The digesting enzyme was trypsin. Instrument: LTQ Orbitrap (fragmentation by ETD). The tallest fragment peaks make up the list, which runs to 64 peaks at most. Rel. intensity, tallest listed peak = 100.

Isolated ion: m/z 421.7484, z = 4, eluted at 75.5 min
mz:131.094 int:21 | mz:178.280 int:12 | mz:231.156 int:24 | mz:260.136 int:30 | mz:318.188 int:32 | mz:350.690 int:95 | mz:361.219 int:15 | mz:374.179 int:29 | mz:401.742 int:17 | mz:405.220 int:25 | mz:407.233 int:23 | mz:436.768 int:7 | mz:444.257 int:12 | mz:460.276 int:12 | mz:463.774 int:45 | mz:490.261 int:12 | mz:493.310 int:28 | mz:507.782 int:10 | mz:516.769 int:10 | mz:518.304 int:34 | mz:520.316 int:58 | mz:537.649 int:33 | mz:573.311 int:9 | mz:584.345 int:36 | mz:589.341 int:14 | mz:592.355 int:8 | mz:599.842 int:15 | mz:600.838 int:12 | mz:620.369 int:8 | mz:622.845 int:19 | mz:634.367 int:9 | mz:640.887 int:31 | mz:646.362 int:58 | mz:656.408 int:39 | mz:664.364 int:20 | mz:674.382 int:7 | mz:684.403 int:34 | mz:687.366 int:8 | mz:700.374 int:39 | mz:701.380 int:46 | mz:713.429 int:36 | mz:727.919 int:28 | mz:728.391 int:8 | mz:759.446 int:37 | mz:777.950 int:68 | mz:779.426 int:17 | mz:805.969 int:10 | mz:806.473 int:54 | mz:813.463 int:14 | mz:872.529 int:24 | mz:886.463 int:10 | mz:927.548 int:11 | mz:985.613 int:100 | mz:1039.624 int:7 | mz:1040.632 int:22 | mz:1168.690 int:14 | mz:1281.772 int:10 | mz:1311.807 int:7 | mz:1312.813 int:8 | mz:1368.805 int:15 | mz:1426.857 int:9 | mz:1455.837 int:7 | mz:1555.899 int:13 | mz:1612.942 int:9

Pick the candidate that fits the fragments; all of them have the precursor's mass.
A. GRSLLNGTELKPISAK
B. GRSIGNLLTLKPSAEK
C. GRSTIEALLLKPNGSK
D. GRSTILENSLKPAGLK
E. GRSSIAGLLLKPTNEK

Choice E (GRSSIAGLLLKPTNEK).

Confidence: confident, 99%
Peak labels:
z1 131.094
c2 231.156
z2 260.136
c3 318.188
z6²⁺ 350.690
z3 374.179
c4 405.220
z7²⁺ 407.233
c9²⁺ 436.768
z8²⁺ 463.774
c10²⁺ 493.310
c5 518.304
z9²⁺ 520.316
z15³⁺ 537.649
z11²⁺ 584.345
c6 589.341
z12²⁺ 640.887
c7 646.362
c13²⁺ 656.408
z13²⁺ 684.403
z6 700.374
z6+H 701.380
c14²⁺ 713.429
z14²⁺ 727.919
c8 759.446
c15²⁺ 777.950
z15²⁺ 805.969
z7 813.463
c9 872.529
z8+H 927.548
c10 985.613
z9 1039.624
z9+H 1040.632
z11+H 1168.690
z12+H 1281.772
c13 1311.807
c13 iso1 1312.813
z13+H 1368.805
z14+H 1455.837